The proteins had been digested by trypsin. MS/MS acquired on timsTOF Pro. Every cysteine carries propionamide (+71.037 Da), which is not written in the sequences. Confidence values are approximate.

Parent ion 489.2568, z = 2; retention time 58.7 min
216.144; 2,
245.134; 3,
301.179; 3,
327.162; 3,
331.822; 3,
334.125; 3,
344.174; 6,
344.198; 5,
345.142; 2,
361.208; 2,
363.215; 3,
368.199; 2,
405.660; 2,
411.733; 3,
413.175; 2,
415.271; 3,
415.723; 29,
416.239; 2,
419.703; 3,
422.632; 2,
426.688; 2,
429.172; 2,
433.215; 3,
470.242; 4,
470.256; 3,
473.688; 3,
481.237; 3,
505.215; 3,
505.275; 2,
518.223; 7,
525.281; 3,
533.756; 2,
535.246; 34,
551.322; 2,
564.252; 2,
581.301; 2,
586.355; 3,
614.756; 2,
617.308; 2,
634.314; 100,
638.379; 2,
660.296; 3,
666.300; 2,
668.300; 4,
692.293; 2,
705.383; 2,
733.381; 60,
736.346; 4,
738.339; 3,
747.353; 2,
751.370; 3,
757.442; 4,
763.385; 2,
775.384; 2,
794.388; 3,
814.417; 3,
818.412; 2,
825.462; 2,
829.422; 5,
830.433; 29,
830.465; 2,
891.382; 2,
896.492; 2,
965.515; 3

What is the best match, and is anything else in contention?
#1 FPVVCWR [0.99]

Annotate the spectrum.
  634.314 y4
  733.381 y5
  535.246 y3
  830.433 y6
  415.723 y6 2+
  518.223 y3-NH3
  344.174 y2-NH3
  344.198 b3
  470.242 PVVC internal
  617.308 b5

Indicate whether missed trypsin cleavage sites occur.
Zero missed sites.

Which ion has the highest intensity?
Ion: y4. m/z: 634.314. Corresponds to the last 4 residues (VCWR), charge 1+.

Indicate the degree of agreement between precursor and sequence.
Against the calculated m/z of 489.2549, the error is +3.8 ppm.